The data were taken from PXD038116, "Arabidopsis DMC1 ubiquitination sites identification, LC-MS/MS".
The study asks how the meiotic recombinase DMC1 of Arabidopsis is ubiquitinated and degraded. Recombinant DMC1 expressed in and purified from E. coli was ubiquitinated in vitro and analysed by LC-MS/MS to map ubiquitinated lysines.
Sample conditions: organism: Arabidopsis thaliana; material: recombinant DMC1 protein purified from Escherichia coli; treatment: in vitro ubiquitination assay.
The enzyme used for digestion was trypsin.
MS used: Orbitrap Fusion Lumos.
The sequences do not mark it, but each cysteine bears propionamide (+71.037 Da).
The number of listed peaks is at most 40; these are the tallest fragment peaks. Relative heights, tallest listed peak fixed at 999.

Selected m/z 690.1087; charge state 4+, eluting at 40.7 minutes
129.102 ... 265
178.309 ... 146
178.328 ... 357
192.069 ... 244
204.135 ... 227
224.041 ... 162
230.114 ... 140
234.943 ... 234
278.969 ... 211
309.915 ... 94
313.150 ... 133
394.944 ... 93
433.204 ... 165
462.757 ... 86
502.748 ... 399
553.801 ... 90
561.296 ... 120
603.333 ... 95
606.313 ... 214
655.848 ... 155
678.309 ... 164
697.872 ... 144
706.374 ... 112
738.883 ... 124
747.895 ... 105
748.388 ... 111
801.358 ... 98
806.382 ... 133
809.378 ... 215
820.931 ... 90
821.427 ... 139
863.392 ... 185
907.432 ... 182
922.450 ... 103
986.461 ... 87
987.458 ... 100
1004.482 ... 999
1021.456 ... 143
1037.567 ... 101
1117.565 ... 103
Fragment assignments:
129.102: y1-18
204.135: y2
230.114: int(TQ)
313.150: int(PTN)
433.204: y5
502.748: y10^2
561.296: y6
606.313: b11^2
655.848: b12^2
706.374: b13^2
747.895: b14-18^2
748.388: b14-17^2
806.382: y8
820.931: b15^2
821.427: b15^2 13C
907.432: y9
986.461: y10-18
987.458: y10-17
1004.482: y10
1037.567: b10
1117.565: y11
ID: SGKTQLAHTLCVTTQLPTNMKGGN(deam)GK
How sure: 85%
Not ruled out: none found
Modified residues: deamidation on N24 | Error: +3.9 ppm | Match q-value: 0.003 | Measured neutral mass: 2756.406 Da